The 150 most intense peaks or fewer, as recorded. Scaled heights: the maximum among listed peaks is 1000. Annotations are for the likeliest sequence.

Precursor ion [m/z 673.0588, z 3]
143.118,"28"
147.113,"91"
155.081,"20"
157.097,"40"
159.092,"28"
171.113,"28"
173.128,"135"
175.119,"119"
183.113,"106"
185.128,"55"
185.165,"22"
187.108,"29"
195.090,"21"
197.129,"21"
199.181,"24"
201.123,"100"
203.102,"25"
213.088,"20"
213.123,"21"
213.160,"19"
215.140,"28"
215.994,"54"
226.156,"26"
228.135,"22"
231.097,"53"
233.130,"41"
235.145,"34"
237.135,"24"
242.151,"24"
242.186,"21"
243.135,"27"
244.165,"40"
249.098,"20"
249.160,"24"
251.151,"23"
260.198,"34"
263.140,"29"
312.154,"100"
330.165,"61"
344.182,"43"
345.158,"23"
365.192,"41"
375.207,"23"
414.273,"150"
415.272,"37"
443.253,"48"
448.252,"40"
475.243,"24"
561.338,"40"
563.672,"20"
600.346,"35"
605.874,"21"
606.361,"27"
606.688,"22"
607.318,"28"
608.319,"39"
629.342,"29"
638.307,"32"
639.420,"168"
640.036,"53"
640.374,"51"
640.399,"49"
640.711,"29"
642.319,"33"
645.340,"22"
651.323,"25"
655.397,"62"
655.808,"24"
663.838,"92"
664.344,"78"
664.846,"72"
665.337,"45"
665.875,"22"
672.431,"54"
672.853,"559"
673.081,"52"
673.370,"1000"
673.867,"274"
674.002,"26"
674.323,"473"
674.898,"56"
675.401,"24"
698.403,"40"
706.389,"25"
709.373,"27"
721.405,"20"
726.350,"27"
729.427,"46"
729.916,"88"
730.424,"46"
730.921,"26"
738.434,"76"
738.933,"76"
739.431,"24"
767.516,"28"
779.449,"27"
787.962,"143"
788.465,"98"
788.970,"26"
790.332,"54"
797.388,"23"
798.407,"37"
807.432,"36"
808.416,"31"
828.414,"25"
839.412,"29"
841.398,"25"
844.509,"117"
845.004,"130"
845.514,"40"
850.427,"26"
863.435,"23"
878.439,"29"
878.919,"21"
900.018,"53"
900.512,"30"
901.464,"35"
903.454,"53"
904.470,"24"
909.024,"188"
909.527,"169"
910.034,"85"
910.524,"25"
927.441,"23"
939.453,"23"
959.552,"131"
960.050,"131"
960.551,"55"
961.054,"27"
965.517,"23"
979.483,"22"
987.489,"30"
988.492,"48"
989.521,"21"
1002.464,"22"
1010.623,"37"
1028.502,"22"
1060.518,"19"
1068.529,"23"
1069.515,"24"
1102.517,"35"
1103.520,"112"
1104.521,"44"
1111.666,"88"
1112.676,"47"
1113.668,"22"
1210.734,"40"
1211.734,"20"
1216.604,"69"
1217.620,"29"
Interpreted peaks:
int GL-CO: 143.118
y1: 147.113
int PG: 155.081
imm(W): 159.092
int GL: 171.113
a2: 173.128
b2-H2O: 183.113
int LV-CO: 185.165
b2: 201.123
int TE-CO: 203.102
int TE-H2O: 213.088
int LV: 213.160
int EL-CO: 215.140
int KP: 226.156
int VQ: 228.135
int TE: 231.097
int HV: 237.135
y2-H2O: 242.186
int EL: 243.135
y2: 260.198
b3-H2O: 312.154
b3: 330.165
int TEL: 344.182
int TGW: 345.158
int VQH: 365.192
y4: 414.273
y4 isotope: 415.272
b4: 443.253
y11(2+): 605.874
y6: 639.420
y17(3+): 640.036
y17(3+) isotope: 640.374
y17(3+) 2nd isotope: 640.711
y12-NH3(2+): 665.875
y13-H2O(2+): 729.427
y13-NH3(2+): 729.916
y13-NH3(2+) isotope: 730.424
y13-NH3(2+) 2nd isotope: 730.921
y13(2+): 738.434
y13(2+) isotope: 738.933
y13(2+) 2nd isotope: 739.431
y7: 767.516
y14-NH3(2+): 779.449
y14(2+): 787.962
y14(2+) isotope: 788.465
y14(2+) 2nd isotope: 788.970
b7: 807.432
y15(2+): 844.509
y15(2+) isotope: 845.004
y16-H2O(2+): 900.018
y16-H2O(2+) isotope: 900.512
y16(2+): 909.024
y16(2+) isotope: 909.527
y16(2+) 2nd isotope: 910.034
y17(2+): 959.552
y17(2+) isotope: 960.050
y17(2+) 2nd isotope: 960.551
y17(2+) 3rd isotope: 961.054
y9: 1010.623
y10: 1111.666
y10 isotope: 1112.676
y11: 1210.734
y11 isotope: 1211.734
Interpretation: VTELVQHVTGWKPKPGLK [high, 99%]
Calculated monoisotopic mass: 2016.1520 Da
Precursor mass error: +1.3 ppm
Explained intensity: 42%
Backbone bonds with an ion: 13 of 17
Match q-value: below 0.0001
Order not shown by the fragments: Q6-H7, G10-W11, P13-K14, P15-G16

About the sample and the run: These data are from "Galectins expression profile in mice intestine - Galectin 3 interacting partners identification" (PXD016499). The sample was prepared from Mus musculus. Enzyme used for proteolysis: trypsin. The technique used to fragment the peptides was HCD.